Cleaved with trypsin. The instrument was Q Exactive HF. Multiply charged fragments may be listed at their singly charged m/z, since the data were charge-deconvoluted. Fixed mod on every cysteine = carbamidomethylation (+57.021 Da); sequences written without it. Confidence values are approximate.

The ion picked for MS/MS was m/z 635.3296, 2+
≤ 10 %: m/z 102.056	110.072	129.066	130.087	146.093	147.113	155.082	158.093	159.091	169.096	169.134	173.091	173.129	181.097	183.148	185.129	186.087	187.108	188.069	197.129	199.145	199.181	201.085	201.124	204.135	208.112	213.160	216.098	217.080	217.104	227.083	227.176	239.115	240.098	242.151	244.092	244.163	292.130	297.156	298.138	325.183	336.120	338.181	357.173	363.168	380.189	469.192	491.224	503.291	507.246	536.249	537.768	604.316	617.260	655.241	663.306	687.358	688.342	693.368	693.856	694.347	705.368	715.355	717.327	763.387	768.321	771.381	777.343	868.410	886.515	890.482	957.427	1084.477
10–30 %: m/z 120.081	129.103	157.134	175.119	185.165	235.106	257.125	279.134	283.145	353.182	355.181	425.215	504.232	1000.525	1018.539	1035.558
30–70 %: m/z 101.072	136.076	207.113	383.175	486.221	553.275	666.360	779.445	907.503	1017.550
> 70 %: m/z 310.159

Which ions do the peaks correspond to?
175.119 [y1 +R] | 338.181 [y2 +Y] | 425.215 [y3 +S] | 553.275 [y4 +Q] | 666.360 [y5 +L] | 779.445 [y6 +L] | 907.503 [y7 +Q] | 1035.558 [y8 +Q] | 235.106 [b2 +AY] | 363.168 [b3 +Q] | 491.224 [b4 +Q] | 604.316 [b5 +L] | 158.093 [y1-NH3] | 536.249 [y4-NH3] | 890.482 [y7-NH3] | 1017.550 [y8-H2O] | 1018.539 [y8-NH3] | 207.113 [a2] | 101.072 [immonium Q] | 136.076 [immonium Y]

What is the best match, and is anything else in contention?
AYQQLLQSYR
How sure: very high

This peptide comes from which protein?
PCI domain-containing protein (SMACR_06143, A0A8S8ZEF2), residues 398 to 407.

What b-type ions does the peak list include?
b2, b3, b4 and b5.

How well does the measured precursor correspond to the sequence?
Calculated m/z: 635.3329; error: -5.3 ppm.

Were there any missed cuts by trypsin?
The peptide contains none.